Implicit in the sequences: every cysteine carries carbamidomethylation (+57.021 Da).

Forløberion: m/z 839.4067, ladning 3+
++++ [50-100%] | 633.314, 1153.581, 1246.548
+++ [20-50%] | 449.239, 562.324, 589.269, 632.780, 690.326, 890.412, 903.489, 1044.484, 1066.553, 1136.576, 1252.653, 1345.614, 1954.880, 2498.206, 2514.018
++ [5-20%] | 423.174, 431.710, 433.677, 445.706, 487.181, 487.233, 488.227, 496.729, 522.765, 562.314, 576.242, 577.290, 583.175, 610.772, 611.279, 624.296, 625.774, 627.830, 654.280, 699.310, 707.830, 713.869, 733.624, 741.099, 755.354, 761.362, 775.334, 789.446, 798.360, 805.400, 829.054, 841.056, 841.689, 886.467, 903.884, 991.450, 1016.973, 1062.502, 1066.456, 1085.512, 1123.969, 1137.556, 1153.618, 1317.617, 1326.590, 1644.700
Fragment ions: 1153.581 y11, 633.314 b6, 1246.548 b13-H2O, 1345.614 b14-H2O, 1066.553 y10, 903.489 y9, 890.412 b9, 449.239 y5, 589.269 b12++, 1252.653 y12, 690.326 b7, 1954.880 b19, 632.780 b13++, 1044.484 b11-H2O, 562.324 y6, 1136.576 y11-NH3, 761.362 b8, 423.174 b4, 789.446 y8, 991.450 b10, 445.706 b9++, 1062.502 b11, 805.400 y16-NH3++, 577.290 y11++, 487.233 b10-H2O++, 798.360 b16-H2O++, 886.467 y9-NH3
Interpretation: NHGNPLGAETADSVSYNNLITSGGK [99%]
Modifications: none
Molecular formula: C105H166N32O40
Bonds covered: 15 of 24
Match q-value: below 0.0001
Protein: trypsin (cfi, A0A8D0DBK5)
Location: 478-502
Stretches of unproven order: N1-N4, P5-L6, N18-L19, T21-K25

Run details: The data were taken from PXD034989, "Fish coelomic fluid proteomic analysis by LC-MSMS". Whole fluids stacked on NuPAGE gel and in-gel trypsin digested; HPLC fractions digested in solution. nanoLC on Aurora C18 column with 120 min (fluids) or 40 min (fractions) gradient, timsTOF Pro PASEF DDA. Enzyme used for proteolysis: trypsin. What were the spectra measured on? timsTOF Pro.